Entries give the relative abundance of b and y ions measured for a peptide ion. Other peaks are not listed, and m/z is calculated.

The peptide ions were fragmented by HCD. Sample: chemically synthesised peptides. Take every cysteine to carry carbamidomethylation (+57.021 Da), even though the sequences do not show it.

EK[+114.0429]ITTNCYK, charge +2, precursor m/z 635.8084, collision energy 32
(147.113 140) "y1"
(310.176 100) "y2"
(372.188 120) "b2"
(470.207 130) "y3"
(485.272 90) "b3"
(584.250 150) "y4"
(685.297 300) "y5"
(786.345 999) "y6"
(899.429 869) "y7"

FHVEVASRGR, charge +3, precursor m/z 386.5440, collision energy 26
(285.135 250) "b2"
(323.193 80) "y6²⁺"
(384.203 30) "b3"
(387.714 210) "y7²⁺"
(437.249 999) "y8²⁺"
(505.778 130) "y9²⁺"

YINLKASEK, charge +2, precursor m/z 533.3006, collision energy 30
(147.113 50) "y1"
(276.155 20) "y2"
(277.155 260) "b2"
(363.187 60) "y3"
(395.227 120) "y7²⁺"
(395.727 40) "b7²⁺"
(434.225 160) "y4"
(451.769 40) "y8²⁺"
(632.377 10) "b5"
(675.404 30) "y6"
(789.446 999) "y7"
(790.446 290) "b7"
(902.531 110) "y8"

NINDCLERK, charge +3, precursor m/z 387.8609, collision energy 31
(147.113 210) "y1"
(152.111 180) "y2²⁺"
(216.632 70) "y3²⁺"
(228.134 150) "b2"
(273.174 170) "y4²⁺"
(303.214 639) "y2"
(410.703 779) "y6²⁺"
(432.257 999) "y3"
(457.204 40) "b4"
(467.724 859) "y7²⁺"
(524.266 80) "y8²⁺"
(545.341 839) "y4"
(705.371 759) "y5"
(820.398 390) "y6"
(934.441 170) "y7"